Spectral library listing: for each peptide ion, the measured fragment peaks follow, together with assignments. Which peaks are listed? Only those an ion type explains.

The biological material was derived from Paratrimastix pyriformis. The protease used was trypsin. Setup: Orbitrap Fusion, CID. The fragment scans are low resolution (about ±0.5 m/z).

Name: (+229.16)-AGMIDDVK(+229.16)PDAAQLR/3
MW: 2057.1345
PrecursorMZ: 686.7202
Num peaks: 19
301.27 4 b1
489.25 5 b3
558.42 54 y5
564.31 5 y8(2+)
613.93 100 y9(2+)
644.94 35 b8(2+)
671.31 43 y10(2+)
717.31 28 b5
718.43 3 b5 iso1
750.93 76 b10(2+)
770.40 17 y7
771.37 3 y7 iso1
785.41 5 y12(2+)
821.97 7 b12(2+)
832.37 44 b6
833.49 9 b6 iso1
879.40 6 y14(2+)
886.02 11 b13(2+)
931.40 3 b7
Posterior probability: 99%